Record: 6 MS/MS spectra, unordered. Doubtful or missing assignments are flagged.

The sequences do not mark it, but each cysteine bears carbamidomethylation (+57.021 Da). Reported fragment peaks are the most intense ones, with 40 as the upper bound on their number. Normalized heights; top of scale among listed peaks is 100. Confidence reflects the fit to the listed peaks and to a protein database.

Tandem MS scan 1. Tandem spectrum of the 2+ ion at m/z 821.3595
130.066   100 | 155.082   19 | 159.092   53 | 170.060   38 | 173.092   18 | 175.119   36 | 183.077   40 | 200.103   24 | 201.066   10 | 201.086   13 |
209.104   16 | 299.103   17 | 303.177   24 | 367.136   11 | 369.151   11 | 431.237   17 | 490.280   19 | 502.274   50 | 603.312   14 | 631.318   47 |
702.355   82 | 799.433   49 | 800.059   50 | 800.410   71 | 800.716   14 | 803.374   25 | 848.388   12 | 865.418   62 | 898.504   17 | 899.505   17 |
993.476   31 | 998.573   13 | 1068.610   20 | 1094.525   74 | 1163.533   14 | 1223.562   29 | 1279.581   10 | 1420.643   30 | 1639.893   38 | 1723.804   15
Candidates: unidentified

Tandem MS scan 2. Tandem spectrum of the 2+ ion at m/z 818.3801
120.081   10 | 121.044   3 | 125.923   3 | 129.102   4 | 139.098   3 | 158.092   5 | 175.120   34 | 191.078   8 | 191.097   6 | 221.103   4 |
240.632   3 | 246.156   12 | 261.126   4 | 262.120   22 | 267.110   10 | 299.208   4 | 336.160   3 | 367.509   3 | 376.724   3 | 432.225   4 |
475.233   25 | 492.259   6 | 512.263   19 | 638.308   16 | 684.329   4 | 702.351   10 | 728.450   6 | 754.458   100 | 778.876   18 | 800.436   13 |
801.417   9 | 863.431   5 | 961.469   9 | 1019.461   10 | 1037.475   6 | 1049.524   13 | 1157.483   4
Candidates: unknown

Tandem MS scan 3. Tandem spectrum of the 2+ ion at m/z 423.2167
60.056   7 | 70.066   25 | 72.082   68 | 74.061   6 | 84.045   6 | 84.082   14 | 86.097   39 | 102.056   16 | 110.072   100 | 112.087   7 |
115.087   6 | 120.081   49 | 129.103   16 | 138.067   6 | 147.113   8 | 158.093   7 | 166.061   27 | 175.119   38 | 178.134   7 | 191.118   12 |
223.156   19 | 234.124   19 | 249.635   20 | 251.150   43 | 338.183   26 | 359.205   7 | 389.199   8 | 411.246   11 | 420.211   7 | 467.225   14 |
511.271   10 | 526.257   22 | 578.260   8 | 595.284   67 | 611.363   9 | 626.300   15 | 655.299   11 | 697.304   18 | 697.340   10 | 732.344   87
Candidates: none found

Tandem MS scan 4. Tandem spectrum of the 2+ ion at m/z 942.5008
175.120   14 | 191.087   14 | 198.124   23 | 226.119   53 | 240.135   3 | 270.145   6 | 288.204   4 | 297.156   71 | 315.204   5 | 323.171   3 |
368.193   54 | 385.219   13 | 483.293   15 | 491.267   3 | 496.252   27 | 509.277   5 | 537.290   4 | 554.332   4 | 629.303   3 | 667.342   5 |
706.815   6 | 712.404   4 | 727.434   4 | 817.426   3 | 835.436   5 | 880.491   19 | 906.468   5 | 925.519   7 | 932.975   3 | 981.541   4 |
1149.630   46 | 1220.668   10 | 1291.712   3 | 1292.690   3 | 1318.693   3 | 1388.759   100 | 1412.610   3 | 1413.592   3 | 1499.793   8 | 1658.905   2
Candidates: no reliable match

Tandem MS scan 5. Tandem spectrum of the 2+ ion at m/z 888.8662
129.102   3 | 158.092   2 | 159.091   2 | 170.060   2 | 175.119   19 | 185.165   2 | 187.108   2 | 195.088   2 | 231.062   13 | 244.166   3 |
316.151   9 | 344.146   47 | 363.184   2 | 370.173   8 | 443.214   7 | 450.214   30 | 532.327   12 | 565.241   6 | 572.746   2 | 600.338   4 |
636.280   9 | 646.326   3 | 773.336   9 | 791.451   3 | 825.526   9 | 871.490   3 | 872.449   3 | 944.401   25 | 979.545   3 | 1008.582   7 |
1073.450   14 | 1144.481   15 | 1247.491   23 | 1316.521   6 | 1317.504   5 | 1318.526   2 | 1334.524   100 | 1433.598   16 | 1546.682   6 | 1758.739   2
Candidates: not identified

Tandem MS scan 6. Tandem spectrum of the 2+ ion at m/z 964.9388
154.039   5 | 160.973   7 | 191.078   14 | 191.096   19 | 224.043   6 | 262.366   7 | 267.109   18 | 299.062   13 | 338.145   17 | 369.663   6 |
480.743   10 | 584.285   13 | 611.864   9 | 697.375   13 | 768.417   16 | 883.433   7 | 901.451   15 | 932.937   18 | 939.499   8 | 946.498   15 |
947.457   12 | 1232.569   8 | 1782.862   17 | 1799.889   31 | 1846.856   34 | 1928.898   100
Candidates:
1. EHAM[Oxidation]GSTM[Oxidation]NGIALHGNTR (confidence 90%)
Molecular formula: C76H125N27O28S2
Labelled peaks:
  584.285 y5
  697.375 y6
  768.417 y7
  267.109 b2
  338.145 b3
  932.937 precursor-CH4SO^2

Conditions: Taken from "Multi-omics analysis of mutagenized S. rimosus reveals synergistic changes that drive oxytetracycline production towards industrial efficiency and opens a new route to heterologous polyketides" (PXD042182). The origin of the sample is Streptomyces rimosus subsp. rimosus. Proteolysis was carried out with trypsin. Acquired on Q Exactive HF. Charge deconvolution was applied to those fragments whose charge was readable.